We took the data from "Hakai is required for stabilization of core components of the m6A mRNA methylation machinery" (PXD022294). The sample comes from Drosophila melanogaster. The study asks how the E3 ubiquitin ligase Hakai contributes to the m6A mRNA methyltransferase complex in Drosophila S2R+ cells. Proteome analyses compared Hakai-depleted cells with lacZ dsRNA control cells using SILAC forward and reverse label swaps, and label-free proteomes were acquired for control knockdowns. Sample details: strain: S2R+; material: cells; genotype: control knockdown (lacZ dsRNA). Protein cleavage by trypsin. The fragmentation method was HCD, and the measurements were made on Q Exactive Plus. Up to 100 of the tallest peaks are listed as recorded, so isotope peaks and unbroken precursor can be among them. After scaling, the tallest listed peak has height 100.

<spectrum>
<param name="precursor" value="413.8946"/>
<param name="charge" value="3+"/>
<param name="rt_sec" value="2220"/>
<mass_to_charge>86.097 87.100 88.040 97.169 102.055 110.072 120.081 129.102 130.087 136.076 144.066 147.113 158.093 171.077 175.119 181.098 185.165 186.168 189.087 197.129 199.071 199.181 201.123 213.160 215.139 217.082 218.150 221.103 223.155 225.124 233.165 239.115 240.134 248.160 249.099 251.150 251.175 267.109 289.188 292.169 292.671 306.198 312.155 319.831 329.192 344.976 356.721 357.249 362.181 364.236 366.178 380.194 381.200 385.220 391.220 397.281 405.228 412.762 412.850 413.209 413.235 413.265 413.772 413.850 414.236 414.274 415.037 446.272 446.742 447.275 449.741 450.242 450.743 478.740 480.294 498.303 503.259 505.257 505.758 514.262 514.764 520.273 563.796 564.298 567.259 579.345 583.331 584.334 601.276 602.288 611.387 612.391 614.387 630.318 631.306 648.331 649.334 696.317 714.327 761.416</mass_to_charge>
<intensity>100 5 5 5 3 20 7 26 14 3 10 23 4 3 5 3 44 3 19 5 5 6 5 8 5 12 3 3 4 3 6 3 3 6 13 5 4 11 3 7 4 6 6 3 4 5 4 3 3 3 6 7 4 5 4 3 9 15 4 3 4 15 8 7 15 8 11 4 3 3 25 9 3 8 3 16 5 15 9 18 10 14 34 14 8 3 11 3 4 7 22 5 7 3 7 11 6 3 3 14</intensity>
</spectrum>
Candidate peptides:
1. LVEHIQGSSAAK (confident)
Monoisotopic mass: 1238.6619 Da
Precursor error: +0.1 ppm
Matched intensity: 56%
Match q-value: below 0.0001
Precursor neutral mass: 1238.662 Da
Annotated peaks:
86.097  immonium L/I
87.100  immonium L/I 13C
102.055  immonium E
110.072  immonium H
129.102  y1-H2O
130.087  y1-NH3
147.113  y1
185.165  a2
186.168  a2 13C
201.123  y2-NH3
213.160  b2
218.150  y2
223.155  internal HI-CO
239.115  internal EH-CO
240.134  b4²⁺
249.099  internal EH-H2O
251.150  internal HI
267.109  internal EH
289.188  y3
362.181  internal EHI-H2O
366.178  internal VEH
380.194  internal EHI
449.741  y9²⁺
450.242  y9²⁺ 13C
450.743  y9²⁺ 13C2
503.259  b10-NH3²⁺
505.257  y10-H2O²⁺
505.758  y10-H2O²⁺ 13C
514.262  y10²⁺
514.764  y10²⁺ 13C
520.273  y6
563.796  y11²⁺
564.298  y11²⁺ 13C
630.318  y7-H2O
631.306  y7-NH3
648.331  y7
649.334  y7 13C
761.416  y8